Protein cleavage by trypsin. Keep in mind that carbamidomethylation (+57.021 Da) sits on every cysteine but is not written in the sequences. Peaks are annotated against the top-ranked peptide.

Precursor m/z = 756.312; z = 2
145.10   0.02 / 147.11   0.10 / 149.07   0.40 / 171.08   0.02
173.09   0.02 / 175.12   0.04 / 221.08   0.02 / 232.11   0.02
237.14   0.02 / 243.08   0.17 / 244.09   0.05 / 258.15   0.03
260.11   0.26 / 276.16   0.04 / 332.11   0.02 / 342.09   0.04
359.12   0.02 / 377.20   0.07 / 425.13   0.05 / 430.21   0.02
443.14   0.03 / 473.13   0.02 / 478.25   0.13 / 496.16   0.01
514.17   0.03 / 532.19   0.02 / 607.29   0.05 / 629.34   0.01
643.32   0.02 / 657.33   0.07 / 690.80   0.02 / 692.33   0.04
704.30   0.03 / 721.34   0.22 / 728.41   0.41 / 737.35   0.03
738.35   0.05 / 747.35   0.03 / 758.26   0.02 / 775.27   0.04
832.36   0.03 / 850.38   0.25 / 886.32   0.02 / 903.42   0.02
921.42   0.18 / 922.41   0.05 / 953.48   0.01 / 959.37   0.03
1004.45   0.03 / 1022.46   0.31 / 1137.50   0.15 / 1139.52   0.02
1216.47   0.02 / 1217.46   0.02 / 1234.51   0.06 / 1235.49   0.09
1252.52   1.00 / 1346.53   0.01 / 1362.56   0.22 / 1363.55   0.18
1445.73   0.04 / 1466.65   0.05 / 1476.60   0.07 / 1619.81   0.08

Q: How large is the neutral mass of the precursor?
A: 1510.609 Da, i.e. (m/z − 1.00728) × 2.

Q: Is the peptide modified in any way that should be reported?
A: Yes. Modification entry: deamidation on N3.

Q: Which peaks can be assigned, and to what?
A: 147.11 (y1) | 276.16 (y2) | 377.20 (y3) | 478.25 (y4) | 607.29 (y5) | 721.34 (y6) | 850.38 (y7) | 921.42 (y8) | 1022.46 (y9) | 1137.50 (y10) | 1252.52 (y11) | 690.80 (y12++) | 260.11 (b2) | 258.15 (y2-H2O) | 832.36 (y7-H2O) | 1004.45 (y9-H2O) | 1234.51 (y11-H2O) | 1235.49 (y11-NH3) | 1362.56 (y12-H2O) | 1363.55 (y12-NH3) | 243.08 (b2-NH3) | 473.13 (b4-NH3) | 232.11 (a2) | 145.10 (int. TA-CO) | 173.09 (int. TA) | 244.09 (int. QN[Deamidated]) | 332.11 (int. N[Deamidated]DT) | 359.12 (int. QN[Deamidated]D)

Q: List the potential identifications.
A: MQN[Deamidated]DTAENETTEK
P(correct): 0.99
Other candidates: none close